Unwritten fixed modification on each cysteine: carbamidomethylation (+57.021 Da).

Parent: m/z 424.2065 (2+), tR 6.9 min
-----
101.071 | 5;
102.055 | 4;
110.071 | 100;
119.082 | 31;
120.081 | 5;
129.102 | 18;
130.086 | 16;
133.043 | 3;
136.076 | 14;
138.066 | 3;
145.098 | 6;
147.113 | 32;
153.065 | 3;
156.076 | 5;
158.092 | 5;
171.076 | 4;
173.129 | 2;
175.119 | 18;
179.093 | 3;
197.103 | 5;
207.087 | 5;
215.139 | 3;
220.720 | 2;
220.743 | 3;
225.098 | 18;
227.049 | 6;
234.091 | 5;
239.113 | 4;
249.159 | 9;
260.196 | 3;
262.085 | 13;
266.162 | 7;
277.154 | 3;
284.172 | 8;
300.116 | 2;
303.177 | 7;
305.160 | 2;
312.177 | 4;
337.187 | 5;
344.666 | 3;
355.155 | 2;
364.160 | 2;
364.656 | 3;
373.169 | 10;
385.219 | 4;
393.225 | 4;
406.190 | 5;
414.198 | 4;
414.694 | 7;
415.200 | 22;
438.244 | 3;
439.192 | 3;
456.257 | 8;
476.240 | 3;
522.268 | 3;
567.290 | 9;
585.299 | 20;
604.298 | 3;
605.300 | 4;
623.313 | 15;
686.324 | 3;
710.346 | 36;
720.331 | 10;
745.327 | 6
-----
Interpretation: HSTEAFR - near certain
Modifications: none | Monoisotopic mass: 846.3984 Da | Matched intensity: 42% | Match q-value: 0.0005 | Stretches of unproven order: A5-F6
Peak assignments: 175.12 y_1, 393.23 y_3, 522.27 y_4, 623.31 y_5, 710.35 y_6, 225.10 b_2, 158.09 y_1-NH3, 305.16 y_2-NH3, 605.30 y_5-H2O, 207.09 b_2-H2O, 197.10 a_2, 415.20 p-H2O(2+), 102.06 imm(E), 110.07 imm(H), 120.08 imm(F)

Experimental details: Taxon: Arabidopsis thaliana. Experimental condition: material: anthers; time: flower stage 12-15; genotype: QQS overexpression (35S:QQS-Flag); extract: anti-FLAG immunoprecipitation. The peptides result from digestion with trypsin. Instrument: LTQ; fragmentation: HCD.